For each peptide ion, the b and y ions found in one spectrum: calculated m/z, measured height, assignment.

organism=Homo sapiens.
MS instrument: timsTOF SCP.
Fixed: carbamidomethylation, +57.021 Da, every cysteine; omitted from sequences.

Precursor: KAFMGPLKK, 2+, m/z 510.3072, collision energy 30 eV
275.208 21 y2
347.208 40 b3
478.248 33 b4
485.345 35 y4
535.270 42 b5
542.366 100 y5
632.323 32 b6
673.407 75 y6
745.407 76 b7
820.475 75 y7
873.502 23 b8
891.512 77 y8

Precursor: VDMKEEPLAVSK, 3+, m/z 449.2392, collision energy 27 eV
234.145 42 y2
307.697 30 y6^2+
333.213 26 y3
346.143 10 b3
404.250 100 y4
415.192 34 b7^2+
474.238 27 b4
500.787 47 y9^2+
517.334 54 y5
566.308 49 y10^2+
603.281 21 b5
614.387 81 y6
623.821 73 y11^2+
732.323 20 b6
743.430 36 y7
829.376 26 b7
872.472 66 y8
942.460 7 b8
1000.567 24 y9
1013.497 32 b9

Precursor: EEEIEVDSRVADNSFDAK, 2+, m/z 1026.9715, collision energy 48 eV
501.219 11 b4
630.262 53 b5
681.320 64 y6
844.357 82 b7
867.384 100 y8
1122.554 19 y10

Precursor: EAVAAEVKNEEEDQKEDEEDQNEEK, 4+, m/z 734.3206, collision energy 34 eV
371.193 7 b4
442.230 92 b5
519.241 23 y4
647.299 53 y5
696.792 100 y11^2+
760.821 66 y12^2+
762.326 47 y6
818.334 54 y13^2+
882.856 78 y14^2+
891.369 7 y7
900.418 55 b16^2+
947.377 69 y15^2+
1068.920 58 y17^2+
1182.501 59 y19^2+
1264.481 14 y10

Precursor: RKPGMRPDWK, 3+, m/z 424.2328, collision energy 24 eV
333.192 100 y2
363.713 62 b6^2+
439.278 55 b4
448.219 39 y3
469.753 94 b8^2+
493.747 53 y8^2+
545.272 47 y4
562.793 46 b9^2+
570.318 60 b5

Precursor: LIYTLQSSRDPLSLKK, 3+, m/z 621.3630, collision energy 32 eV
390.239 67 b3
475.324 57 y4
491.286 64 b4
522.314 54 y9^2+
629.859 37 y11^2+
685.461 32 y6
736.925 37 y13^2+
818.457 100 y14^2+
819.461 41 b7
874.999 56 y15^2+

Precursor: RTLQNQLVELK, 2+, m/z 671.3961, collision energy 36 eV
260.197 73 y2
371.240 100 b3
389.239 65 y3
488.308 79 y4
499.299 40 b4
601.392 55 y5
613.342 77 b5
729.451 31 y6
741.400 80 b6
843.493 48 y7
854.484 66 b7
953.553 41 b8
1082.595 60 b9
1185.684 26 y10
1195.679 57 b10

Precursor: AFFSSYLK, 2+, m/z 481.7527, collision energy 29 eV
423.260 19 y3
510.292 44 y4
597.324 33 y5
744.393 100 y6
891.461 27 y7

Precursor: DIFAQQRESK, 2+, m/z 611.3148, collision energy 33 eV
234.145 100 y2
376.187 69 b3
447.224 43 b4
575.282 66 b5
647.347 23 y5
703.341 23 b6
775.406 66 y6
846.443 37 y7
859.442 32 b7
988.485 21 b8
993.511 50 y8
1075.517 49 b9